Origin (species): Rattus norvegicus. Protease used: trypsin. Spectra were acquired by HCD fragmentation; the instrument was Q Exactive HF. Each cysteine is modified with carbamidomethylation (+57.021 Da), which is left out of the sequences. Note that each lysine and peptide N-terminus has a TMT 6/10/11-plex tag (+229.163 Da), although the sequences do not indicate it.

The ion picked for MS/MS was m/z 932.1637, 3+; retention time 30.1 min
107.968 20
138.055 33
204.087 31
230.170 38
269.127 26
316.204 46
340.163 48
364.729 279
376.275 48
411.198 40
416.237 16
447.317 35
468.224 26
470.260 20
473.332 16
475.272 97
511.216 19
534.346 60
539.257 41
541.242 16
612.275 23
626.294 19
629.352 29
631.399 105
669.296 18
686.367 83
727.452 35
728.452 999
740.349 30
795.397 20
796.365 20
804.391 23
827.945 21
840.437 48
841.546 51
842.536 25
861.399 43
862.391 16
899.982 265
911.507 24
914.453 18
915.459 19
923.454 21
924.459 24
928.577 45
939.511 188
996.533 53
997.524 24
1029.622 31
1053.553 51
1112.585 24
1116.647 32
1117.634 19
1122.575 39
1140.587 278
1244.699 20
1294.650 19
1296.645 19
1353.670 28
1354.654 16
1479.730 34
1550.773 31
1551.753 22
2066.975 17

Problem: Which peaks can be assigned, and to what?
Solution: 376.275 is y1, 447.317 is y2, 534.346 is y3, 631.399 is y4, 316.204 is y4²⁺, 728.452 is y5, 364.729 is y5²⁺, 841.546 is y6, 928.577 is y7, 1029.622 is y8, 1116.647 is y9, 1244.699 is y11, 827.945 is y17²⁺, 899.982 is y19²⁺, 475.272 is b3, 629.352 is b5, 686.367 is b6, 840.437 is b8, 939.511 is b9, 996.533 is b10, 1053.553 is b11, 1140.587 is b12, 1294.650 is b14, 1479.730 is b17, 1550.773 is b18, 997.524 is y22-H2O²⁺, 1122.575 is b12-H2O, 1112.585 is a12, 269.127 is GGPG internal, 340.163 is PGGGA internal, 411.198 is PGGGAA internal, 230.170 is cleaved tag

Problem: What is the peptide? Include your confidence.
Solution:
1. TGSPGGPGVGGSPGGGAAGASTSLPPSAK (99%)

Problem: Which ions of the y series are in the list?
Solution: y1, y2, y3, y4, y5, y6, y7, y8, y9, y11, y17 and y19.

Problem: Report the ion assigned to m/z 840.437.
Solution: It is b8 at m/z 840.437: the first 8 residues (TGSPGGPG), charge 1+.

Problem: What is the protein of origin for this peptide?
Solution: Cytoplasmic dynein 1 light intermediate chain 1 (Dync1li1, Q9QXU8), residues 456 to 484.

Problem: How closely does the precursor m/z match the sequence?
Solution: The theoretical value, m/z 932.1627, yields a relative error of +1.1 ppm.